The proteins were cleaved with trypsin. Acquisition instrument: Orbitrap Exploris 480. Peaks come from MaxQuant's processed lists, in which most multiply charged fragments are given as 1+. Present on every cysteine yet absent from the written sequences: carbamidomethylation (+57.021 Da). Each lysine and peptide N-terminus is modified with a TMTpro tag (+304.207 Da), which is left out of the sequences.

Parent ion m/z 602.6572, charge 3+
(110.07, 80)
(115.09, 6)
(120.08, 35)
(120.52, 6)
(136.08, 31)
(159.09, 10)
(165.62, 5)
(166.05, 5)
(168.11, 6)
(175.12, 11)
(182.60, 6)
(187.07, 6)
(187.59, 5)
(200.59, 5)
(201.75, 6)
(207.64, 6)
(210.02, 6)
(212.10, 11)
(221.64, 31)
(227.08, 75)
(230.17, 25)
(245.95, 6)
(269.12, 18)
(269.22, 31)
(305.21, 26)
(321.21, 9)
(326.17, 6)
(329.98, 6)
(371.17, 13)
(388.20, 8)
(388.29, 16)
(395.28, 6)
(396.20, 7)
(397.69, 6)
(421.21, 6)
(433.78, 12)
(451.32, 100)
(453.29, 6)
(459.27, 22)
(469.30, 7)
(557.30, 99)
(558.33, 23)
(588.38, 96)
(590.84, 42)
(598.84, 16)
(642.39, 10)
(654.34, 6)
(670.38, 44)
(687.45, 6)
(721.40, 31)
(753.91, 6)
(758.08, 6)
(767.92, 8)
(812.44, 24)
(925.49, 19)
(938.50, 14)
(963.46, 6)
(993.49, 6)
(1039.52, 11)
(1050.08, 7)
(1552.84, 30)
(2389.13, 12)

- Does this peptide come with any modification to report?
  No modification to report.

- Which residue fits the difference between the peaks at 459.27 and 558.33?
  The interval measures 99.06 and matches valine (V), residue mass 99.07.

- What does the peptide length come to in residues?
  Length: 14 residues.

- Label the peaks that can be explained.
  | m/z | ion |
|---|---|
| 175.12 | y1 +R |
| 459.27 | y5 |
| 558.33 | y6 +V |
| 721.40 | y7 +Y |
| 925.49 | y9 +GF |
| 1039.52 | y10 +N |
| 221.64 | b1^2 +H |
| 557.30 | b2 +D |
| 670.38 | b3 +L |
| 938.50 | b6 +PNG |
| 642.39 | a3 |
| 269.12 | PNG internal |
| 326.17 | DLP internal |
| 110.07 | H immonium |
| 120.08 | F immonium |
| 136.08 | Y immonium |
| 305.21 | whole tag |

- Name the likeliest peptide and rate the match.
  HDLPNGFYVAGGVR
Estimated probability: 99%